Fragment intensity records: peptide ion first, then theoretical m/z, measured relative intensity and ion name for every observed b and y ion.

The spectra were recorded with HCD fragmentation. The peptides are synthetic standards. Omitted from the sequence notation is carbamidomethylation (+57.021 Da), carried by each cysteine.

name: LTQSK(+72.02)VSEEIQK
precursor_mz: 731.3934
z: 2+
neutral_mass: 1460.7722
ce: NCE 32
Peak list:
1348.695|3 <y11> / 1315.674|1 <b11> / 1247.648|11 <y10> / 1119.589|65 <y9> / 1074.531|3 <b9>
1032.557|23 <y8> / 945.489|1 <b8> / 832.441|70 <y7> / 816.446|2 <b7> / 733.373|100 <y6>
729.414|8 <b6> / 674.851|10 <y11 2+> / 646.341|19 <y5> / 630.346|7 <b5> / 624.328|7 <y10 2+>
594.311|1 <b10 2+> / 560.298|6 <y9 2+> / 517.298|22 <y4> / 516.782|2 <y8 2+> / 430.230|6 <b4>
388.255|18 <y3> / 367.190|1 <y6 2+> / 343.198|8 <b3> / 275.171|26 <y2> / 215.139|25 <b2>
147.113|36 <y1>

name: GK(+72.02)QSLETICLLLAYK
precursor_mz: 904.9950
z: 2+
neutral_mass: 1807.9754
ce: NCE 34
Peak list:
720.465|10 <y6> / 607.381|16 <y5> / 494.297|37 <y4> / 473.235|11 <b4> / 386.203|35 <b3>
381.213|36 <y3> / 310.176|27 <y2> / 258.145|100 <b2> / 147.113|44 <y1>

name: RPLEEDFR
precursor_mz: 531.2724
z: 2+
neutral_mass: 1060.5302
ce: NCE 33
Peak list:
905.436|14 <y7> / 887.426|3 <b7> / 808.384|2 <y6> / 740.357|75 <b6> / 695.299|2 <y5>
625.330|4 <b5> / 566.257|1 <y4> / 496.288|3 <b4> / 453.222|2 <y7 2+> / 437.214|1 <y3>
367.245|1 <b3> / 322.187|100 <y2> / 254.161|2 <b2> / 175.119|12 <y1>

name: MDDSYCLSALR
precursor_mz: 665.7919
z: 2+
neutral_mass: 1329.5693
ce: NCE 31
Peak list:
1199.536|19 <y10> / 1084.509|32 <y9> / 969.482|31 <y8> / 885.312|2 <b7> / 882.450|41 <y7>
719.387|76 <y6> / 559.356|25 <y5> / 449.134|8 <b4> / 446.272|48 <y4> / 441.729|3 <y7 2+>
360.197|3 <y6 2+> / 359.240|12 <y3> / 288.203|37 <y2> / 247.075|20 <b2> / 175.119|100 <y1>

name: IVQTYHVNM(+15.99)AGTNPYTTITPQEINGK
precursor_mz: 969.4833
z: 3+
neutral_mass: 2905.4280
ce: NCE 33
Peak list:
1461.758|10 <y13> / 1445.684|38 <b13> / 1364.706|14 <y12> / 1331.641|10 <b12> / 1230.594|12 <b11>
1201.642|39 <y11> / 1173.572|14 <b10> / 1102.535|9 <b9> / 1100.595|30 <y10> / 999.547|29 <y9>
955.500|7 <b8> / 886.463|87 <y8> / 841.457|21 <b7> / 785.415|100 <y7> / 742.388|13 <b6>
688.362|7 <y6> / 560.304|15 <y5> / 431.261|17 <y4> / 393.211|8 <y7 2+> / 318.177|24 <y3>
213.160|11 <b2> / 204.134|15 <y2> / 147.113|9 <y1>

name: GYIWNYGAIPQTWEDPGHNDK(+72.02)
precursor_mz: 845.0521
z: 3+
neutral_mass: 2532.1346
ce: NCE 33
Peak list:
1495.645|39 <y12> / 1270.533|12 <y10> / 1169.486|10 <y9> / 1135.557|9 <b10> / 983.406|9 <y8>
854.364|7 <y7> / 804.868|3 <y13 2+> / 748.326|27 <y12 2+> / 739.337|100 <y6> / 642.284|6 <y5>
585.263|7 <y4> / 520.255|8 <b4> / 448.204|9 <y3> / 370.172|4 <y6 2+> / 334.176|10 <b3>
293.135|3 <y4 2+> / 221.092|33 <b2> / 110.071|12 <y1 2+>

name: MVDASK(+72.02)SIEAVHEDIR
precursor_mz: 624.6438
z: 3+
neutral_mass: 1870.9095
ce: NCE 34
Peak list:
1455.744|3 <y12> / 1368.712|6 <y11> / 1168.596|71 <y10> / 1081.564|31 <y9> / 968.480|57 <y8>
904.444|7 <b8> / 839.437|45 <y7> / 821.408|15 <y14 2+> / 768.400|24 <y6> / 763.894|5 <y13 2+>
728.376|14 <y12 2+> / 704.328|13 <b6> / 684.859|10 <y11 2+> / 669.331|53 <y5> / 584.801|11 <y10 2+>
541.285|4 <y9 2+> / 532.273|14 <y4> / 484.743|4 <y8 2+> / 420.222|2 <y7 2+> / 417.180|2 <b4>
403.230|11 <y3> / 384.704|1 <y6 2+> / 346.143|25 <b3> / 335.169|4 <y5 2+> / 288.203|100 <y2>
231.116|25 <b2> / 175.119|23 <y1>

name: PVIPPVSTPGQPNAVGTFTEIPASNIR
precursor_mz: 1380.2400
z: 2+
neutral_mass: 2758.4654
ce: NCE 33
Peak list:
1969.014|35 <y19> / 1686.881|41 <y16> / 1404.748|13 <y13> / 1305.680|43 <y12> / 1225.637|35 <y24 2+>
1147.611|10 <y10> / 1000.542|14 <y9> / 791.466|12 <b8> / 770.452|31 <y7> / 657.368|100 <y6>
603.386|9 <b6> / 489.278|7 <y4> / 407.265|15 <b4> / 310.213|15 <b3> / 288.203|14 <y2>
197.128|80 <b2> / 175.119|29 <y1>

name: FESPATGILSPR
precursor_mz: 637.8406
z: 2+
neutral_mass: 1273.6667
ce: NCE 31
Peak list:
1127.605|3 <y11> / 1100.562|3 <b11> / 998.563|64 <y10> / 911.531|100 <y9> / 814.478|32 <y8>
743.441|53 <y7> / 642.393|67 <y6> / 633.288|9 <b6> / 585.372|9 <y5> / 564.306|5 <y11 2+>
532.240|1 <b5> / 499.785|31 <y10 2+> / 472.288|32 <y4> / 461.203|5 <b4> / 456.269|64 <y9 2+>
407.743|2 <y8 2+> / 364.150|32 <b3> / 359.204|25 <y3> / 277.118|88 <b2> / 272.172|22 <y2>
175.119|54 <y1>

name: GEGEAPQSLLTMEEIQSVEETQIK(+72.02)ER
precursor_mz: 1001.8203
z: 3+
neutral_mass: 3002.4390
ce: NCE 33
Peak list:
1290.654|68 <y10> / 1104.553|100 <y8> / 982.484|24 <b10> / 975.511|42 <y7> / 846.468|37 <y6>
617.362|40 <y4> / 504.278|46 <y3> / 175.119|74 <y1>

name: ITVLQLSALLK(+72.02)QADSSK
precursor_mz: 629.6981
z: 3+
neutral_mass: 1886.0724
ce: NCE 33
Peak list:
1332.737|15 <y12> / 1219.653|23 <y11> / 1132.621|9 <y10> / 1061.584|19 <y9> / 948.500|69 <y8>
939.587|10 <b9> / 835.416|100 <y7> / 826.503|20 <b8> / 668.434|9 <b6> / 635.299|72 <y6>
555.350|19 <b5> / 507.241|54 <y5> / 474.753|7 <y8 2+> / 436.204|27 <y4> / 427.292|18 <b4>
418.211|13 <y7 2+> / 321.177|23 <y3> / 314.207|27 <b3> / 234.145|20 <y2> / 215.139|28 <b2>
147.113|27 <y1>

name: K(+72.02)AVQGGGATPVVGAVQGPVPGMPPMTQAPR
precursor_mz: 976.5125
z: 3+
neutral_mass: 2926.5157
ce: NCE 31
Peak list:
1745.954|10 <b19> / 1733.883|1 <y17> / 1549.833|7 <b17> / 1435.719|16 <y14> / 1378.697|22 <y13>
1364.207|13 <y29 2+> / 1265.685|2 <b14> / 1182.576|100 <y11> / 1129.593|1 <y23 2+> / 1085.523|12 <y10>
1064.565|12 <b23 2+> / 1043.550|2 <y21 2+> / 1038.558|19 <b11> / 1028.502|10 <y9> / 939.489|4 <b10>
897.461|89 <y8> / 867.445|9 <y17 2+> / 842.437|26 <b9> / 800.408|8 <y7> / 741.389|29 <b8>
718.363|10 <y14 2+> / 703.356|6 <y6> / 682.880|6 <b15 2+> / 597.828|10 <b13 2+> / 591.792|44 <y11 2+>
572.315|2 <y5> / 569.317|3 <b12 2+> / 556.309|6 <b5> / 519.783|6 <b11 2+> / 499.287|13 <b4>
471.267|15 <y4> / 449.234|54 <y8 2+> / 421.722|2 <b9 2+> / 400.708|5 <y7 2+> / 371.229|20 <b3>
343.209|8 <y3> / 272.172|34 <y2> / 236.137|3 <y4 2+> / 175.119|54 <y1>

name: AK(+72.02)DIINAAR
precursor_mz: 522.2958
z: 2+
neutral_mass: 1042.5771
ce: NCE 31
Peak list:
972.547|1 <y8> / 772.431|100 <y7> / 657.404|29 <y6> / 544.320|38 <y5> / 500.271|7 <b4>
486.777|5 <y8 2+> / 431.236|21 <y4> / 387.187|33 <b3> / 317.193|4 <y3> / 272.160|32 <b2>
246.156|3 <y2> / 175.119|32 <y1>